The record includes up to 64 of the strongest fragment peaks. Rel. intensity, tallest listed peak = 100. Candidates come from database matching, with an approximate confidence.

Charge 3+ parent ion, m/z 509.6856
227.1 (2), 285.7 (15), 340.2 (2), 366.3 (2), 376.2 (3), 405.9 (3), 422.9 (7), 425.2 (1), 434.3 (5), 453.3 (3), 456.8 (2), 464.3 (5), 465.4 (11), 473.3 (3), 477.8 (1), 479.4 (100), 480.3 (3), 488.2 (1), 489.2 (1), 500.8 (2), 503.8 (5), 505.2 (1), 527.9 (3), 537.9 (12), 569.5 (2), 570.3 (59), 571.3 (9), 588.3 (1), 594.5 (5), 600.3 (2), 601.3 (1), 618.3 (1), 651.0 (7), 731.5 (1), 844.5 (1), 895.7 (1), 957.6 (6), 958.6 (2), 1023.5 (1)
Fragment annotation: 285.7 (y3++) | 340.2 (b3+) | 376.2 (y1+) | 434.3 (y7+++) | 453.3 (b4+) | 464.3 (y4++) | 473.3 (y2+) | 479.4 (b6++) | 503.8 (precursor-H2O+++) | 527.9 (b7++) | 537.9 (y5++) | 570.3 (y3+) | 571.3 (y3+ iso1) | 594.5 (y6++) | 600.3 (b5+) | 601.3 (b5+ iso1) | 651.0 (y7++) | 957.6 (b6+) | 958.6 (b6+ iso1)
Assignment: ILLLFK[+229.1629]PPK[+229.1629], probability 0.99
Modifications: a TMT 6/10/11-plex tag on K6 and a TMT 6/10/11-plex tag on K9
Error: -1.0 ppm
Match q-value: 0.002
From protein: Band 3 anion transport protein (SLC4A1, P02730)
Observed mass: 1526.035 Da
Residues whose order the peaks leave open: none

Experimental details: The sample was taken from Homo sapiens. The sample was digested using trypsin. How were the spectra acquired? On Orbitrap Fusion, using CID. Fragment m/z values are accurate only to about 0.5.